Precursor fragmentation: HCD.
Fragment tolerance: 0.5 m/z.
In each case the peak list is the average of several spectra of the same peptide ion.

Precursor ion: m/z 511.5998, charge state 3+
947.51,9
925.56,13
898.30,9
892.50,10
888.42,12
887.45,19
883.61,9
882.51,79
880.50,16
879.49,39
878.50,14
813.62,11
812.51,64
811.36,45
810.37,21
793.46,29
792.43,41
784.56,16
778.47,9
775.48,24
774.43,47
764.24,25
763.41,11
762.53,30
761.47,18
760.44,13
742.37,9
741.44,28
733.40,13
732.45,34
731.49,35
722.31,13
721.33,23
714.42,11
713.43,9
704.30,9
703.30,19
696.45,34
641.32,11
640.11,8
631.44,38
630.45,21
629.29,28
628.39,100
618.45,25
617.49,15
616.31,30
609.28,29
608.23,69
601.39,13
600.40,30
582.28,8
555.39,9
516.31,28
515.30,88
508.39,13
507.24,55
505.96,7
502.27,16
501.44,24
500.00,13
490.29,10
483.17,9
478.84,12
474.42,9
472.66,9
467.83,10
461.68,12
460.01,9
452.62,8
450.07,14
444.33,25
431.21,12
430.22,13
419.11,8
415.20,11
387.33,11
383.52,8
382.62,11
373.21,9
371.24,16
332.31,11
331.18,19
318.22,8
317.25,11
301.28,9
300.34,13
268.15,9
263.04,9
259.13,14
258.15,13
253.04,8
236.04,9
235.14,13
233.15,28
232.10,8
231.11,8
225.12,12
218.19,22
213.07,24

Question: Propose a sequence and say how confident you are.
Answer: RTEQILALTGC(cam)DR, probability 0.99

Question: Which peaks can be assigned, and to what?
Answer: b2 at 258.15, b6 2+ at 371.24, b3 at 387.33, prec-H2O 3+ at 505.96, y4 at 507.24, y4 isotope at 508.39, b4 at 515.30, b4 isotope at 516.31, y5 at 608.23, y5 isotope at 609.28, b5 at 628.39, b5 isotope at 629.29, y6 at 721.33, y6 isotope at 722.31, b6 at 741.44, b6 isotope at 742.37, y7 at 792.43, b7 at 812.51, b7 isotope at 813.62, b8 at 925.56

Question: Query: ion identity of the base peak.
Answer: m/z 628.39, ion b5, the first 5 residues (RTEQI), charge 1+.